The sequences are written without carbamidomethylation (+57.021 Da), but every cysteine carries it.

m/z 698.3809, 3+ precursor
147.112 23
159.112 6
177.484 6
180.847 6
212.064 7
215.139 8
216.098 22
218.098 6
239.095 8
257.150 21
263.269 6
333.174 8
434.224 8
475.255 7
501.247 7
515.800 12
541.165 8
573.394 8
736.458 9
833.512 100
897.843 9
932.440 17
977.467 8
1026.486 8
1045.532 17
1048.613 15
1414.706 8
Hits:
1. KDLNFQEGLNTPYTLIVK (90%)
Chemical formula: C96H153N23O29
Explained intensity: 65%
Protein match: DUF4468 domain-containing protein (SAMN05444388_101838, A0A1M5HF90)
Position in protein: 105-122
Taxon: Flavobacterium johnsoniae
Observed mass: 2092.121 Da
Residues the ladder does not order: K1-G8, N10-T11, T14-V17
Peaks accounted for:
ion	m/z
y1	147.112
y5	573.394
y6	736.458
y7	833.512
y9	1048.613
b8	932.440
b9	1045.532
y9-H2O^2	515.800
int. TL	215.139
int. NT	216.098
int. PYTL	475.255

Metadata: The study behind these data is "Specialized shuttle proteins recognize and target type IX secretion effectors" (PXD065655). The sample comes from Flavobacterium johnsoniae. Protease: trypsin. Instrument = Q Exactive Plus. Where isotope peaks gave a fragment's charge, it was converted to its singly charged m/z.